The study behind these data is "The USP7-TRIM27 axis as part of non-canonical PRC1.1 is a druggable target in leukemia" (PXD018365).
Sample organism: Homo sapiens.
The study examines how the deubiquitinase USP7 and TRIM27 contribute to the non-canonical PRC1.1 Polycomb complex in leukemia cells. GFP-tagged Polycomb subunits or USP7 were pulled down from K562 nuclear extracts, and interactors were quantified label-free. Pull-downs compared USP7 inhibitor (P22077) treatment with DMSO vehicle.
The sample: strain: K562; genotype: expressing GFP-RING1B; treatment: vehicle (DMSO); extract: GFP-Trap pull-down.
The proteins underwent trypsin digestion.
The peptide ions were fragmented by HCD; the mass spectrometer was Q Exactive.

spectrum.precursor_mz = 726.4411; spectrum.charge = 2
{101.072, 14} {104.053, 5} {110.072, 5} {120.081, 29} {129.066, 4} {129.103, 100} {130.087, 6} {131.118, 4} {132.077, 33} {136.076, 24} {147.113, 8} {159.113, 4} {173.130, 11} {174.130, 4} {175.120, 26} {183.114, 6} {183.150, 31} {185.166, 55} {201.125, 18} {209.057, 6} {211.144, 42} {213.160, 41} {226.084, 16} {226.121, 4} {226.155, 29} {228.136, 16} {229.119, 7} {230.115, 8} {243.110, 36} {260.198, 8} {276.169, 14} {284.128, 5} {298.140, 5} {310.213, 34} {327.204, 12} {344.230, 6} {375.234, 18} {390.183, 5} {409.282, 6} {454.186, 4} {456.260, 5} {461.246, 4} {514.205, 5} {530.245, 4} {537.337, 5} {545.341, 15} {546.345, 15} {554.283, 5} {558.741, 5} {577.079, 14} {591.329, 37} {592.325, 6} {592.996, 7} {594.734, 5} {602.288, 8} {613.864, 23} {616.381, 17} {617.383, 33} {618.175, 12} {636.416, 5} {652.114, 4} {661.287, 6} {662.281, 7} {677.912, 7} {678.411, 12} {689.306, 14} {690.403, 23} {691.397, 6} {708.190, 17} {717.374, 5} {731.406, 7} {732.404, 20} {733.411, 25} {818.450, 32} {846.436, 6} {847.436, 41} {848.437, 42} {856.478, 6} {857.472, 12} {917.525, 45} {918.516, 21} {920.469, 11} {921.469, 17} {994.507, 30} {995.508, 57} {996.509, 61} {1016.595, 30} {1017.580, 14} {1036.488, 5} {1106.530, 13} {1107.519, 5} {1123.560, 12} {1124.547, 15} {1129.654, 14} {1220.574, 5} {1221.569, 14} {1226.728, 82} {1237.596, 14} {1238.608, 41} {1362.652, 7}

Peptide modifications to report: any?
No, none to report.

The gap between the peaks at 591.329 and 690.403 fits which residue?
A residue mass of 99.068, that of valine (V), matches the observed gap of 99.074.

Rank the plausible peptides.
PKPLVVQVPTFAR (0.99)

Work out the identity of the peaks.
imm(Q) at 101.072, imm(F) at 120.081, y1 at 175.120, b2 at 226.155, PLV internal at 310.213, VVQ internal at 327.204, PLVV internal at 409.282, PLVVQ internal at 537.337, y5 at 591.329, y11(2+) at 613.864, y12(2+) at 677.912, y6 at 690.403, y7 at 818.450, y8 at 917.525, y9 at 1016.595, y10 at 1129.654, y11 at 1226.728

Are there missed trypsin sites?
No, none.

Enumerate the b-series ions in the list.
b2.